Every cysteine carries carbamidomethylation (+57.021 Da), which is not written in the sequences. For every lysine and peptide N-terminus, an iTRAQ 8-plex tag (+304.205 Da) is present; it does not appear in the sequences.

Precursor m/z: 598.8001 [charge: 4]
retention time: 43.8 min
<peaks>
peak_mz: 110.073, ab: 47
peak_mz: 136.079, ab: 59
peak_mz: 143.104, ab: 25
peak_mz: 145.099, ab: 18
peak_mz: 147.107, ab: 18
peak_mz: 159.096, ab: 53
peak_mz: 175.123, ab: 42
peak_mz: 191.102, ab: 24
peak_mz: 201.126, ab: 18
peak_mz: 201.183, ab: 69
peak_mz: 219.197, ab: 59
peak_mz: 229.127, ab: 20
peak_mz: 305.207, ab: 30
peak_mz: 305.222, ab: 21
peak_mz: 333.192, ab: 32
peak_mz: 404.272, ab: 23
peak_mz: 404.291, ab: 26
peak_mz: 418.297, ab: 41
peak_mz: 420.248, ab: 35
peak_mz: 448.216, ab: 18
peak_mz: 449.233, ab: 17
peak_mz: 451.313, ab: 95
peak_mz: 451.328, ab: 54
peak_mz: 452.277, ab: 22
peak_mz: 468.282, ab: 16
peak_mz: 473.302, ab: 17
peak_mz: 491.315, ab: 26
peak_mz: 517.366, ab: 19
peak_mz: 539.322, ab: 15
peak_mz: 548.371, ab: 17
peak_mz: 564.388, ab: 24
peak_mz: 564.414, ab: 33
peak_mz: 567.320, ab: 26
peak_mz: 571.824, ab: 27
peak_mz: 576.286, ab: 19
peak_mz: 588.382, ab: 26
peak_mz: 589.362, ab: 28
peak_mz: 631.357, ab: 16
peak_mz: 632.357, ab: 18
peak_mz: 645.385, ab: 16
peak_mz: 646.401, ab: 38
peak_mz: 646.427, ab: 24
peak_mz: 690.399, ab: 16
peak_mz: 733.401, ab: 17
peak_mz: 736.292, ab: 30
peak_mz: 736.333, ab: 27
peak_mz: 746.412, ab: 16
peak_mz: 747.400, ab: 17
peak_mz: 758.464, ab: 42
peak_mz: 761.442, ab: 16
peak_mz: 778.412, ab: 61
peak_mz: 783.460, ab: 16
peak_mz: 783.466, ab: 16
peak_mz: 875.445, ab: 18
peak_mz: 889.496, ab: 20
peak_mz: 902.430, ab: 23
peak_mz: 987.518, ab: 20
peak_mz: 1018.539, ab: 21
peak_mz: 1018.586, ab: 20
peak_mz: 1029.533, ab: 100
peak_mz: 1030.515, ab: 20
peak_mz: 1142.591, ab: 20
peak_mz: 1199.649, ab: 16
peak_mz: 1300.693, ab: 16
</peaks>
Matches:
#1 IVEHMDLWLSQCQDTGR (99%)
Modifications: only the fixed ones
Molecular formula: C95[13C]7H162N29[15N]O32S2
Error: +4.0 ppm
Backbone bonds with an ion: 8 of 16
Measured neutral mass: 2391.171 Da
Ion assignments:
<peaks>
peak_mz: 110.073, ab: 47, ann: Imm-H
peak_mz: 136.079, ab: 59, ann: ?
peak_mz: 143.104, ab: 25, ann: ?
peak_mz: 145.099, ab: 18, ann: ?
peak_mz: 147.107, ab: 18, ann: ?
peak_mz: 159.096, ab: 53, ann: ?
peak_mz: 175.123, ab: 42, ann: ?
peak_mz: 191.102, ab: 24, ann: ?
peak_mz: 201.126, ab: 18, ann: ?
peak_mz: 201.183, ab: 69, ann: ?
peak_mz: 219.197, ab: 59, ann: ?
peak_mz: 229.127, ab: 20, ann: ?
peak_mz: 305.207, ab: 30, ann: ?
peak_mz: 305.222, ab: 21, ann: ?
peak_mz: 333.192, ab: 32, ann: y3
peak_mz: 404.272, ab: 23, ann: ?
peak_mz: 404.291, ab: 26, ann: ?
peak_mz: 418.297, ab: 41, ann: b1
peak_mz: 420.248, ab: 35, ann: ?
peak_mz: 448.216, ab: 18, ann: y4
peak_mz: 449.233, ab: 17, ann: ?
peak_mz: 451.313, ab: 95, ann: ?
peak_mz: 451.328, ab: 54, ann: ?
peak_mz: 452.277, ab: 22, ann: ?
peak_mz: 468.282, ab: 16, ann: ?
peak_mz: 473.302, ab: 17, ann: ?
peak_mz: 491.315, ab: 26, ann: ?
peak_mz: 517.366, ab: 19, ann: b2
peak_mz: 539.322, ab: 15, ann: ?
peak_mz: 548.371, ab: 17, ann: ?
peak_mz: 564.388, ab: 24, ann: ?
peak_mz: 564.414, ab: 33, ann: ?
peak_mz: 567.320, ab: 26, ann: ?
peak_mz: 571.824, ab: 27, ann: ?
peak_mz: 576.286, ab: 19, ann: ?
peak_mz: 588.382, ab: 26, ann: ?
peak_mz: 589.362, ab: 28, ann: ?
peak_mz: 631.357, ab: 16, ann: ?
peak_mz: 632.357, ab: 18, ann: ?
peak_mz: 645.385, ab: 16, ann: ?
peak_mz: 646.401, ab: 38, ann: b3
peak_mz: 646.427, ab: 24, ann: ?
peak_mz: 690.399, ab: 16, ann: ?
peak_mz: 733.401, ab: 17, ann: ?
peak_mz: 736.292, ab: 30, ann: y6
peak_mz: 736.333, ab: 27, ann: ?
peak_mz: 746.412, ab: 16, ann: ?
peak_mz: 747.400, ab: 17, ann: ?
peak_mz: 758.464, ab: 42, ann: ?
peak_mz: 761.442, ab: 16, ann: ?
peak_mz: 778.412, ab: 61, ann: ?
peak_mz: 783.460, ab: 16, ann: ?
peak_mz: 783.466, ab: 16, ann: b4
peak_mz: 875.445, ab: 18, ann: ?
peak_mz: 889.496, ab: 20, ann: ?
peak_mz: 902.430, ab: 23, ann: ?
peak_mz: 987.518, ab: 20, ann: ?
peak_mz: 1018.539, ab: 21, ann: ?
peak_mz: 1018.586, ab: 20, ann: ?
peak_mz: 1029.533, ab: 100, ann: b6
peak_mz: 1030.515, ab: 20, ann: ?
peak_mz: 1142.591, ab: 20, ann: ?
peak_mz: 1199.649, ab: 16, ann: ?
peak_mz: 1300.693, ab: 16, ann: ?
</peaks>

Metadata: Biological source: Arachis hypogaea. Conditions of this sample: run type: fraction series; material: shell; extract: high-pH reversed-phase peptide fraction; itraq channels: mixed treatment conditions. Protease used: trypsin. The mass spectrometer used for acquisition was TripleTOF 5600.